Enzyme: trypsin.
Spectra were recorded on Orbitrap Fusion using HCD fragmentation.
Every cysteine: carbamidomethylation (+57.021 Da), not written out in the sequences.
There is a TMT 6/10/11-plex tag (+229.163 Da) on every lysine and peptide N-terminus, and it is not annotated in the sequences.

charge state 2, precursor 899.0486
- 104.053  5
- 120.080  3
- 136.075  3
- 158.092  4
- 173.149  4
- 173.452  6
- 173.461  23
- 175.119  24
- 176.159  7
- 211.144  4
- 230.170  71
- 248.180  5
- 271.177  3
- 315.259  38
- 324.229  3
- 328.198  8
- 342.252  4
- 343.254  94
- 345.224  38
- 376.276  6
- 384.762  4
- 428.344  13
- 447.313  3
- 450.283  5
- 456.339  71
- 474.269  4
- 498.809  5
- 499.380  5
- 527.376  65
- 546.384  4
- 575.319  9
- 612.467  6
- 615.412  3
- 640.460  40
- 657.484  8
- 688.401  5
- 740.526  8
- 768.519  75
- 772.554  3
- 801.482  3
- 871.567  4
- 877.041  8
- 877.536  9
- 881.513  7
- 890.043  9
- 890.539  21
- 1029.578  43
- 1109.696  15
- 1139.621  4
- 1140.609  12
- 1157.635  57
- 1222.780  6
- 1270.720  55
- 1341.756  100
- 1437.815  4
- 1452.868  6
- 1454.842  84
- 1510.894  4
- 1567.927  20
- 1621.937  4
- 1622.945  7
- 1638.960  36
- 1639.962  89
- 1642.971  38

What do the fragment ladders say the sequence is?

Precursor (2+) at m/z 899.0486: neutral mass 1796.083 Da.

y-ion series, C-terminus onward, starting at 19.018 (water plus a proton):
y1 175.119: +156.101 = R
y3 345.224: +170.105 = a gap that could be A + V, or G + L/I
y4 474.269: +129.045 = E
y5 575.319: +101.050 = T
y6 688.401: +113.082 = L/I
y7 801.482: +113.081 = L/I
y9 1029.578: +228.096 = a gap that could be D + L/I, or E + V, or M + P, or N + N
y10 1157.635: +128.057 = Q
y11 1270.720: +113.085 = L/I
y12 1341.756: +71.036 = A
y13 1454.842: +113.086 = L/I
From the last y ion to the intact peptide (MH+): 342.25 = L/I with the terminal +229.16

b ladder from the N-terminus, baseline proton = 1.007:
b1 343.254: +342.247 = L/I with the terminal +229.16
b2 456.339: +113.085 = L/I
b3 527.376: +71.037 = A
b4 640.460: +113.084 = L/I
b5 768.519: +128.059 = Q
b? 1109.696: +341.177 = a gap, left open
b? 1222.780: +113.084 = L/I
b? 1452.868: +230.088 = a gap that could be E + T
From the final b ion to the whole peptide (MH+ minus water): 326.21 = a gap, left open

Together the steps give LLALQ<228.096>LLTE<170.105>R, with each open stretch written as its mass. L stands for leucine or isoleucine, which have the same mass.

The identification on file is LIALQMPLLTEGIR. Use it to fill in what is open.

228.096 = MP (calculated 228.093)
170.105 = GI (calculated 170.106)
Calculated mass 1796.080 Da; observed 1796.083 Da.

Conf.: 99%
Peak assignments: 104.053 [imm(M)], 158.092 [y1-NH3], 175.119 [y1], 211.144 [int(PL)], 230.170 [intact tag], 271.177 [y2-NH3], 315.259 [a1], 324.229 [int(PLL)], 328.198 [y3-NH3], 343.254 [b1], 345.224 [y3], 428.344 [a2], 456.339 [b2], 474.269 [y4], 499.380 [a3], 527.376 [b3], 575.319 [y5], 612.467 [a4], 640.460 [b4], 688.401 [y6], 740.526 [a5], 768.519 [b5], 801.482 [y7], 881.513 [y8-NH3], 890.043 [precursor-H2O²⁺], 890.539 [precursor-NH3²⁺], 1029.578 [y9], 1109.696 [b8], 1139.621 [y10-H2O], 1140.609 [y10-NH3], 1157.635 [y10], 1222.780 [b9], 1270.720 [y11], 1341.756 [y12], 1437.815 [y13-NH3], 1452.868 [b11], 1454.842 [y13]